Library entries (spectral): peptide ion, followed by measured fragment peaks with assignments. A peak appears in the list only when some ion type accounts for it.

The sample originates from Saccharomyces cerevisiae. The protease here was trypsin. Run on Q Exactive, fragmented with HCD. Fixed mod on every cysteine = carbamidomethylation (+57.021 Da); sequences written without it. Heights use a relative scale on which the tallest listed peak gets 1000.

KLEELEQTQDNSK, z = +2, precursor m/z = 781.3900
129.1025 = 1000 = y1-H2O
130.0859 = 81 = y1-NH3
147.1127 = 152 = y1
224.1779 = 64 = b2-H2O
234.1447 = 214 = y2
242.1857 = 233 = b2
243.1332 = 89 = int(LE)
348.1878 = 261 = y3
353.2144 = 64 = b3-H2O
371.2286 = 166 = b3
372.1766 = 90 = int(LEE)
463.2147 = 184 = y4
500.2721 = 112 = b4
585.3619 = 76 = a5
591.2737 = 130 = y5
613.3565 = 247 = b5
692.3228 = 347 = y6
708.3348 = 92 = b12(2+)
717.3447 = 86 = y12(2+)
742.3940 = 170 = b6
772.3844 = 335 = precursor-H2O(2+)
772.8796 = 660 = precursor-NH3(2+)
803.3523 = 131 = y7-NH3
820.3826 = 232 = y7
870.4538 = 157 = b7
931.4123 = 71 = y8-H2O
949.4263 = 466 = y8
971.5052 = 106 = b8
1062.5133 = 304 = y9
1173.5372 = 79 = y10-H2O
1191.5460 = 298 = y10
1214.5979 = 196 = b10
1320.5973 = 619 = y11
1328.6300 = 114 = b11
1415.6560 = 102 = b12
1433.6803 = 224 = y12
Confidence: 99%

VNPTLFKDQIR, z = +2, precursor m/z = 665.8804
175.1189 = 68 = y1
187.1443 = 109 = int(TL-CO)
197.0920 = 63 = b2-NH3
199.1080 = 69 = int(PT)
214.1185 = 206 = b2
215.1392 = 164 = int(TL)
416.2581 = 79 = y3
510.7962 = 66 = y8(2+)
531.2881 = 64 = y4
550.3143 = 67 = y9-H2O(2+)
559.3227 = 1000 = y9(2+)
616.3451 = 152 = y10(2+)
806.4538 = 222 = y6
919.5333 = 142 = y7
1117.6394 = 307 = y9
Confidence: 99%

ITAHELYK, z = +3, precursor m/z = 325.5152
74.0608 = 63 = y1(2+)
84.0816 = 170 = imm K-NH3
86.0973 = 1000 = imm L/I
110.0720 = 55 = imm H
129.1027 = 133 = y1-H2O
130.0866 = 73 = y1-NH3
136.0760 = 140 = imm Y
147.1130 = 123 = y1
187.1449 = 43 = a2
209.1028 = 84 = int(AH)
345.1848 = 112 = y5(2+)
380.7003 = 40 = y6(2+)
431.2267 = 80 = y7(2+)
431.7321 = 87 = y7(2+) iso1
689.3629 = 42 = y5
Confidence: 99%

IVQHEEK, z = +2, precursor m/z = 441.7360
72.0817 = 122 = imm V
84.0451 = 39 = imm E-H2O
84.0816 = 196 = imm K-NH3
86.0972 = 1000 = imm L/I
101.0714 = 101 = imm Q
110.0719 = 42 = imm H
129.1025 = 147 = y1-H2O
130.0867 = 72 = y1-NH3
147.1129 = 106 = y1
185.1651 = 685 = a2
213.1599 = 204 = b2
249.0981 = 35 = int(HE-H2O)
258.1447 = 54 = y2-H2O
266.1244 = 28 = int(QH)
267.1089 = 55 = int(HE)
276.1559 = 87 = y2
326.6555 = 53 = y5-H2O(2+)
327.1501 = 53 = y5-NH3(2+)
378.1421 = 51 = int(HEE-H2O)
385.1957 = 217 = y6(2+)
387.1887 = 48 = y3-H2O
395.1688 = 42 = int(QHE)
396.1507 = 41 = int(HEE)
405.1985 = 64 = y3
433.2221 = 31 = precursor-NH3(2+)
494.2370 = 24 = int(VQHE)
524.2122 = 31 = int(QHEE)
542.2580 = 188 = y4
652.3038 = 142 = y5-H2O
653.2919 = 225 = y5-NH3
670.3148 = 264 = y5
769.3858 = 179 = y6
Confidence: 90%